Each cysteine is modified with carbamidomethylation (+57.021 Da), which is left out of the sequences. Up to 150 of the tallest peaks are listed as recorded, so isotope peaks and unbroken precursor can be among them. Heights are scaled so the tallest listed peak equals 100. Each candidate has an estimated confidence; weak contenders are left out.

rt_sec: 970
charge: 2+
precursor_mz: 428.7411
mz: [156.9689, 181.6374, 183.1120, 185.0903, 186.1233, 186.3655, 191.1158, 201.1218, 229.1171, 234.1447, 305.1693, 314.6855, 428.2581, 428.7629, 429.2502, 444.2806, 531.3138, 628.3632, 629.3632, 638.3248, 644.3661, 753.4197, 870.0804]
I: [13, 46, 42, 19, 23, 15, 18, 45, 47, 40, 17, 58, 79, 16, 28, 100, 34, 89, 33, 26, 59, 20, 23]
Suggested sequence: LDPSPISK
Chance of being right: 0.99
Not ruled out: -
Modified residues: none
Formula: C38H65N9O13
Calculated mass: 855.4702 Da
Share of listed intensity explained: 52%
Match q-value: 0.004
Species: Saccharomyces cerevisiae
Cleavage: one end was not made by the enzyme
Ions assigned: 185.0903 is int. PS | 201.1218 is a2 | 229.1171 is b2 | 234.1447 is y2 | 314.6855 is y6²⁺ | 444.2806 is y4 | 531.3138 is y5 | 628.3632 is y6 | 629.3632 is y6 iso1

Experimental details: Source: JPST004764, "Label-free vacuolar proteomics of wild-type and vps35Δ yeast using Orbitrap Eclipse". Species: Saccharomyces cerevisiae. The study asks which proteins, especially retromer cargoes, accumulate in the vacuole when the retromer subunit Vps35 is missing. Vacuoles were isolated from wild-type and vps35 deletion budding yeast grown to stationary phase and compared by label-free proteomics. The sample: strain: BY4741; material: isolated vacuoles; genotype: wild type; time: stationary phase. Digestion: trypsin. Mass spectrometer Orbitrap Eclipse, fragmentation HCD.